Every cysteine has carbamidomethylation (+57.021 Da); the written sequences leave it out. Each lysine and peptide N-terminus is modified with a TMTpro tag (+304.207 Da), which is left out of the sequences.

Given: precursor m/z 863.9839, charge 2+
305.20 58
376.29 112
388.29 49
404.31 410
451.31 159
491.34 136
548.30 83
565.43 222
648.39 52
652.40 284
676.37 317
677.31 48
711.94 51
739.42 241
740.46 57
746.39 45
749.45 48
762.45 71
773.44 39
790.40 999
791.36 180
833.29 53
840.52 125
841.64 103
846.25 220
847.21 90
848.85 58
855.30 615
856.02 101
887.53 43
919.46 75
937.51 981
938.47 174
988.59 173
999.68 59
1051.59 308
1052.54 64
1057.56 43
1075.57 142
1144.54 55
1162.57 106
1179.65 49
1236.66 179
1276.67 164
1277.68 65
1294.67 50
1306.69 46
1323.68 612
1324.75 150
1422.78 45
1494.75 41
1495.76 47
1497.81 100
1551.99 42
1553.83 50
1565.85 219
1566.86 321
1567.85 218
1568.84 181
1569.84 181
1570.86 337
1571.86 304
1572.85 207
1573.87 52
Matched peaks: 451.31: y(1)+, 565.43: y(2)+, 652.40: y(3)+, 739.42: y(4)+, 840.52: y(5)+, 937.51: y(6)+, 1051.59: y(7)+, 1179.65: y(8)+, 1236.66: y(9)+, 1323.68: y(10)+, 404.31: b(1)+, 491.34: b(2)+, 548.30: b(3)+, 676.37: b(4)+, 790.40: b(5)+, 887.53: b(6)+, 988.59: b(7)+, 1075.57: b(8)+, 1162.57: b(9)+, 1276.67: b(10)+, 919.46: y(6)-H2O+, 1306.69: y(10)-NH3+, 773.44: b(5)-NH3+, 1057.56: b(8)-H2O+, 1144.54: b(9)-H2O+, 376.29: a(1)+, 648.39: a(4)+, 762.45: a(5)+, 855.30: prec-H2O++, 677.31: b(4)+ M+1, 740.46: y(4)+ M+1, 791.36: b(5)+ M+1, 938.47: y(6)+ M+1, 1052.54: y(7)+ M+1, 1277.68: b(10)+ M+1, 1324.75: y(10)+ M+1
Top candidate: VSGQNPTSSNK
ID confidence: 0.99
Elemental formula: C60[13C]14H125N17[15N]4O25
Calculated mass: 1725.9507 Da
Precursor error: +1.5 ppm
Explained intensity: 69%
Source protein: Thy-1 membrane glycoprotein (Thy1, P01830)
Protein positions: 108-118
Measured neutral mass: 1725.953 Da

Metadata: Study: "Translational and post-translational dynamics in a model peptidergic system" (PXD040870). The sample comes from Rattus norvegicus. Experimental condition: strain: Sprague Dawley; material: supraoptic nucleus (neuronal cell bodies); group: treatments mixed within TMT plex: control and 48 h water deprivation; fraction: 13. Proteolytic enzyme: trypsin. Instrument: Orbitrap Fusion Lumos, CID. Low-resolution MS/MS; allow 0.5 m/z on fragment masses.